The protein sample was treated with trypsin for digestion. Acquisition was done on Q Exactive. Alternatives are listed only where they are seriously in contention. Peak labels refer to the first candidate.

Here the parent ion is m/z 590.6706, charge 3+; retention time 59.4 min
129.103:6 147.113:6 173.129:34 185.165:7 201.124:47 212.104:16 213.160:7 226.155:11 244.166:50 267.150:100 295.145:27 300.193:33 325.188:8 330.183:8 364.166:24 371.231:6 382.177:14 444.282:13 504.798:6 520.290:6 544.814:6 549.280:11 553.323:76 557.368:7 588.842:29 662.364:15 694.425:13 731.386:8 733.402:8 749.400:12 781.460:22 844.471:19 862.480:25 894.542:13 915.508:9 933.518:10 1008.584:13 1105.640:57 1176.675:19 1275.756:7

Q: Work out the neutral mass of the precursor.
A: In daltons, 1768.990, from (m/z − 1.00728) × 3.

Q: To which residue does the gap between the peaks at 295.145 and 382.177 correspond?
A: The peaks are 87.032 apart, matching serine (S) with residue mass 87.032.

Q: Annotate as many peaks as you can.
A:
| m/z | ion |
|---|---|
| 147.113 | y1 +K |
| 244.166 | y2 +P |
| 444.282 | y4 +SL |
| 557.368 | y5 +I |
| 694.425 | y6 +H |
| 781.460 | y7 +S |
| 894.542 | y8 +L |
| 1008.584 | y9 +N |
| 504.798 | y9++ |
| 1105.640 | y10 +P |
| 553.323 | y10++ |
| 1176.675 | y11 +A |
| 588.842 | y11++ |
| 1275.756 | y12 +V |
| 295.145 | b2 +FF |
| 382.177 | b3 +S |
| 129.103 | y1-H2O |
| 226.155 | y2-H2O |
| 544.814 | y10-NH3++ |
| 364.166 | b3-H2O |
| 267.150 | a2 |
| 173.129 | internal-SL-CO |
| 185.165 | internal-LV-CO |
| 201.124 | internal-SL |
| 212.104 | internal-PN |
| 213.160 | internal-LV |
| 300.193 | internal-SLV |
| 325.188 | internal-PNL |
| 371.231 | internal-SLVA |
| 549.280 | internal-PNLSH |
| 662.364 | internal-PNLSHI |

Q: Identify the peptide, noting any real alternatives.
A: FFSLVAPNLSHISLPK
Probability correct: 0.99
Other candidates: none in contention